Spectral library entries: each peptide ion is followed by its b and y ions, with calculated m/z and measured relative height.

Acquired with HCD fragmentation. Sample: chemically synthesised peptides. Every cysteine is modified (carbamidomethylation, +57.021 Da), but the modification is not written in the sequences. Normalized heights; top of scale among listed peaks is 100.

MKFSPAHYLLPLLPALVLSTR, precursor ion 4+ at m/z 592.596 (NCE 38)
175.119 18 y1
260.143 9 b2
276.167 8 y2
363.199 43 y3
400.200 7 b7++
407.211 4 b3
428.766 43 y8++
476.283 97 y4
481.731 15 b8++
494.243 3 b4
538.273 27 b9++
575.351 90 y5
591.296 2 b5
594.815 57 b10++
643.342 52 b11++
662.333 2 b6
688.435 79 y6
699.884 37 b12++
756.426 15 b13++
759.472 57 y7
799.392 5 b7
804.952 3 b14++
856.525 100 y8
962.455 6 b8
1075.539 10 b9
1188.623 29 b10
1285.676 2 b11
1398.760 7 b12
1511.844 4 b13

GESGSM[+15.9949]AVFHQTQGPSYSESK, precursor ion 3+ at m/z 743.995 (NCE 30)
147.113 54 y1
187.071 100 b2
234.145 38 y2
274.103 29 b3
450.219 38 y4
613.283 17 y5
674.810 18 y12++
700.315 18 y6
748.344 36 y13++
797.368 37 y7
797.878 37 y14++
833.397 69 y15++
854.389 85 y8
906.915 36 y16++
950.431 18 y17++
978.941 50 y18++
982.448 28 y9
1022.457 69 y19++
1083.495 36 y10

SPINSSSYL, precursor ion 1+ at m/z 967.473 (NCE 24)
295.165 5 y2
298.176 11 b3
412.219 55 b4
499.251 52 b5
586.283 36 b6
670.304 50 y6
673.315 59 b7
783.388 13 y7
836.378 100 b8
880.441 8 y8

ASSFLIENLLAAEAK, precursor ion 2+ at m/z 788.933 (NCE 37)
147.113 23 y1
159.076 24 b2
218.150 66 y2
246.108 23 b3
393.177 22 b4
415.243 4 y8++
418.230 79 y4
489.267 100 y5
506.261 21 b5
602.351 56 y6
619.345 4 b6
715.435 22 y7
829.478 38 y8
958.520 76 y9
975.515 3 b9
1071.604 62 y10
1184.688 22 y11
1331.757 3 y12

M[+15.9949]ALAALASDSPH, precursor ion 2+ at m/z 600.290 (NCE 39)
156.077 53 y1
219.080 63 b2
253.130 100 y2
307.132 1 y6++
332.164 60 b3
340.162 15 y3
403.201 9 b4
455.188 8 y4
474.238 5 b5
542.221 15 y5
587.322 1 b6
613.258 17 y6
726.342 9 y7
797.379 9 y8
868.416 10 y9
981.500 3 y10
1052.537 1 y11